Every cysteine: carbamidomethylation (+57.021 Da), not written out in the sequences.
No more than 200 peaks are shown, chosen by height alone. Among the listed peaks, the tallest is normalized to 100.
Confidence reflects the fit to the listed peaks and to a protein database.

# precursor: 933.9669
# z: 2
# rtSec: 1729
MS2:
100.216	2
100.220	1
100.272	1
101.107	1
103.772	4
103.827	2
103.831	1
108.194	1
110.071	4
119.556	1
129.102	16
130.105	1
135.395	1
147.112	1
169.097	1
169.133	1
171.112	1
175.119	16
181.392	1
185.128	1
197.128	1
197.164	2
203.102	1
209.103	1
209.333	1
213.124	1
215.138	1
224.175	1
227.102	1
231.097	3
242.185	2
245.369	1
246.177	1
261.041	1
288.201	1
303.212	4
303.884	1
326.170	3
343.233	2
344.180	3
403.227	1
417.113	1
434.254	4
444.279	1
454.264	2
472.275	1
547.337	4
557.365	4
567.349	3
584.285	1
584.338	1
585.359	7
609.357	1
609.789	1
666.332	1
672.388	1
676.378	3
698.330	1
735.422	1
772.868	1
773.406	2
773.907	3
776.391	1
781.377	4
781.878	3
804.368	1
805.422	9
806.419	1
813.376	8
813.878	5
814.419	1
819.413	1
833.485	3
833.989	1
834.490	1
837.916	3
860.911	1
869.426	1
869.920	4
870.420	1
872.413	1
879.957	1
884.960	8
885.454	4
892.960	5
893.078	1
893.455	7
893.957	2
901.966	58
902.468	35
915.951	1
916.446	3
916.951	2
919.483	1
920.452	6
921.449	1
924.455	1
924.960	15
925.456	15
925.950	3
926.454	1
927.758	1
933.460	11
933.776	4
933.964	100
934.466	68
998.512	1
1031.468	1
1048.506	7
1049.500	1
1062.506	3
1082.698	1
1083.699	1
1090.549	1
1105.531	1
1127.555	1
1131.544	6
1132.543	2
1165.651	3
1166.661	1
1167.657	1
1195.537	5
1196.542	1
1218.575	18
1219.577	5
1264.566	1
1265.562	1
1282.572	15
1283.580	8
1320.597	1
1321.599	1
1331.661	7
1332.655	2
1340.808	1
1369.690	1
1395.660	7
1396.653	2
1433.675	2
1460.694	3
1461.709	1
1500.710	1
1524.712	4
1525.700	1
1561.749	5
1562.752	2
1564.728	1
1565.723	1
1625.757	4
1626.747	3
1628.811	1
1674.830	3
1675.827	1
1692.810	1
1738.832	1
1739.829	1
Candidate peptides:
  KLTELSM(ox)QDEELMKR | near certain
PTMs: oxidation on M7
Calculated monoisotopic mass: 1865.9227 Da
Matched intensity: 81%
Cleavages seen: 14 of 14
Source protein: Mitochondrial import inner membrane translocase subunit Tim10 (TIMM10, P62072)
Residues: 68-82
Species: Homo sapiens
Neutral mass: 1865.919 Da
Residues the ladder does not order: none
Peak labels:
  101.107 a1
  175.119 y1
  197.128 LT-H2O internal
  203.102 TE-CO internal
  215.138 LT internal
  224.175 b2-H2O
  231.097 TE internal
  242.185 b2
  303.212 y2
  326.170 LTE-H2O internal
  343.233 b3
  344.180 LTE internal
  434.254 y3
  444.279 a4
  454.264 b4-H2O
  472.275 b4
  547.337 y4
  557.365 a5
  567.349 b5-H2O
  585.359 b5
  666.332 y11-CH4SO++
  672.388 b6
  676.378 y5
  698.330 y11++
  781.377 y13-CH4SO++
  781.878 y13-CH4SO++ iso1
  804.368 y13-H2O++
  805.422 y6
  806.419 y6 iso1
  813.376 y13++
  813.878 y13++ iso1
  837.916 y14-CH4SO++
  860.911 y14-H2O++
  869.920 y14++
  870.420 y14++ iso1
  901.966 prec-CH4SO++
  902.468 prec-CH4SO++ iso1
  920.452 y7
  921.449 y7 iso1
  924.960 prec-H2O++
  925.456 prec-H2O++ iso1
  925.950 prec-H2O++ iso2
  926.454 prec-H2O++ iso3
  933.964 prec++
  934.466 prec++ iso1
  998.512 b9-CH4SO
  1048.506 y8
  1049.500 y8 iso1
  1062.506 b9
  1127.555 b10-CH4SO
  1131.544 y9-CH4SO
  1132.543 y9-CH4SO iso1
  1195.537 y9
  1196.542 y9 iso1
  1218.575 y10-CH4SO
  1219.577 y10-CH4SO iso1
  1264.566 y10-H2O
  1265.562 y10-H2O iso1
  1282.572 y10
  1283.580 y10 iso1
  1320.597 b11
  1321.599 b11 iso1
  1331.661 y11-CH4SO
  1332.655 y11-CH4SO iso1
  1395.660 y11
  1396.653 y11 iso1
  1433.675 b12
  1460.694 y12-CH4SO
  1461.709 y12-CH4SO iso1
  1524.712 y12
  1561.749 y13-CH4SO
  1562.752 y13-CH4SO iso1
  1564.728 b13
  1565.723 b13 iso1
  1625.757 y13
  1626.747 y13 iso1
  1628.811 b14-CH4SO
  1674.830 y14-CH4SO
  1675.827 y14-CH4SO iso1
  1692.810 b14
  1738.832 y14
  1739.829 y14 iso1

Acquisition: The sample was obtained from Homo sapiens. Sample details: material: right atrium biopsy; clinical group: mitral valve regurgitation; fraction: 12. Protease used: trypsin. Fragmentation: HCD; instrument: Q Exactive.